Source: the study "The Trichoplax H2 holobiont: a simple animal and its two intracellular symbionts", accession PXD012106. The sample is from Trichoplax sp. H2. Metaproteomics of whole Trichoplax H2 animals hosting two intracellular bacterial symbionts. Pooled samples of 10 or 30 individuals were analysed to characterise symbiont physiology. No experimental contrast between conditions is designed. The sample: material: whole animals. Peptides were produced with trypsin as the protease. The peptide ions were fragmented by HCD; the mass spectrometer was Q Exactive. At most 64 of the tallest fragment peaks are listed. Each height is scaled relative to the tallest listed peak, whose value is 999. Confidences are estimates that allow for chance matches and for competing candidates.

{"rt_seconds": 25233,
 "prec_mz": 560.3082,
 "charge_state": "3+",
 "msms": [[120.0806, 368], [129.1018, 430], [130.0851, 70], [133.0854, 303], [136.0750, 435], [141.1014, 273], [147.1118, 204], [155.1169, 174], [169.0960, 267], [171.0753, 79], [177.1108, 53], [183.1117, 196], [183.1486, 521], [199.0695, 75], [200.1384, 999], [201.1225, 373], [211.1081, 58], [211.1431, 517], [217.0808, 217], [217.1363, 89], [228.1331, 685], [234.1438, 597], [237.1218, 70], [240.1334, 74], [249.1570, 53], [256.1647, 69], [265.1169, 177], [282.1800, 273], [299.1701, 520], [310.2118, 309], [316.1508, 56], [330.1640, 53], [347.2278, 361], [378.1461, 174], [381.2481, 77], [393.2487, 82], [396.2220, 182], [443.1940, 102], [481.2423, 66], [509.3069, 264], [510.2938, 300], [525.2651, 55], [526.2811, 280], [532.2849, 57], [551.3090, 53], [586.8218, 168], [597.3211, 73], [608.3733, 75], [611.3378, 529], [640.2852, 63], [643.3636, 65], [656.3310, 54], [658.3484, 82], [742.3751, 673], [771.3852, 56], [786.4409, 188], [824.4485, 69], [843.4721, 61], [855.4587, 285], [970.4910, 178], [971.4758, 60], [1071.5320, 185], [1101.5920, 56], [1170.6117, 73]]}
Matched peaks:
- 147.1118: y_1
- 234.1438: y_2
- 347.2278: y_3
- 510.2938: y_4
- 611.3378: y_5
- 742.3751: y_6
- 855.4587: y_7
- 970.4910: y_8
- 1071.5320: y_9
- 1170.6117: y_10
- 228.1331: b_2
- 299.1701: b_3
- 396.2220: b_4
- 509.3069: b_5
- 608.3733: b_6
- 824.4485: b_8
- 129.1018: y_1-H2O
- 130.0851: y_1-NH3
- 211.1081: b_2-NH3
- 200.1384: a_2
- 141.1014: int AP-CO
- 169.0960: int AP
- 183.1117: int VT-H2O
- 183.1486: int PI-CO
- 199.0695: int TD-H2O
- 201.1225: int VT
- 211.1431: int PI
- 217.0808: int TD
- 237.1218: int TY-CO
- 265.1169: int TY
- 282.1800: int IAP
- 310.2118: int PIV
- 316.1508: int VTD
- 330.1640: int TDL
- 381.2481: int APIV
- 526.2811: int PIVTD
- 136.0750: imm Y
Ranked matches:
* NIAPIVTDLMTYLSK 0.99
Mods: none; Calculated monoisotopic mass: 1677.9011 Da; Cleavages seen: 13 of 14; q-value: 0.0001; Source protein: PRKCA-binding protein (TRIADDRAFT_53974, B3RMJ9); Position in protein: 219-233; Residues the ladder does not order: N1-I2